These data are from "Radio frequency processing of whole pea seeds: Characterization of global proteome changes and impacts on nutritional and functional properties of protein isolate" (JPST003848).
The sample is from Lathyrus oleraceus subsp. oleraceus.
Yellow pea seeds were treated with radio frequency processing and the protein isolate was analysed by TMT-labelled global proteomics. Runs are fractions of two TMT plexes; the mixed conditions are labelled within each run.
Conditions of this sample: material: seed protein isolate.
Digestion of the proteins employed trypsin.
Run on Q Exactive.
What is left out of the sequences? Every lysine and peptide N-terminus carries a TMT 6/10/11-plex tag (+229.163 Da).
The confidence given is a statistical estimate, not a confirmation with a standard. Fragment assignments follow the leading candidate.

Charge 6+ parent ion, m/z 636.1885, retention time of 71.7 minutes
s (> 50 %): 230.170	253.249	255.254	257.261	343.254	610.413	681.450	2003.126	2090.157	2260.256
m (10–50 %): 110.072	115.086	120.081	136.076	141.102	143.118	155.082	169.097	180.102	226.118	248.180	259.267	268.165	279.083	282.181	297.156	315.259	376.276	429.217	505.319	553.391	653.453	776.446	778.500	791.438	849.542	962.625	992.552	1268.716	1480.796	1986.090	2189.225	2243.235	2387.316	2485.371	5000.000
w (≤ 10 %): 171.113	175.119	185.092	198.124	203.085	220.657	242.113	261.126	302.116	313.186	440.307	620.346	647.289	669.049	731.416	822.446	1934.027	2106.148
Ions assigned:
376.276	y1
505.319	y2
620.346	y3
776.446	y4
1268.716	y8
1480.796	y10
2003.126	y15
2090.157	y16
2189.225	y17
2260.256	y18
2485.371	y20
343.254	b1
440.307	b2
553.391	b3
610.413	b4
681.450	b5
778.500	b6
849.542	b7
962.625	b8
1986.090	y15-NH3
2243.235	y18-NH3
315.259	a1
653.453	a5
141.102	internal-AP-CO
143.118	internal-LG-CO
155.082	internal-PG
169.097	internal-AP
171.113	internal-LG
185.092	internal-SP
198.124	internal-PQ-CO
226.118	internal-PQ
242.113	internal-SPG
261.126	internal-LM(ox)
268.165	internal-PLG
279.083	internal-M(ox)M
282.181	internal-PAL
297.156	internal-PQA
429.217	internal-PALM(ox)
647.289	internal-PALM(ox)MS
110.072	immonium H
230.170	tag ion
ID: LPLGAPALM(ox)MSPQAVSPGLVRPDLLHERDEK
Reliability: 0.55
Next best: LPLGAPALMM(ox)SPQAVSPGLVRPDLLHERDEK 0.40
The doubt is over which residue is modified.
Protein's organism: Pisum sativum
Measured neutral mass: 3811.087 Da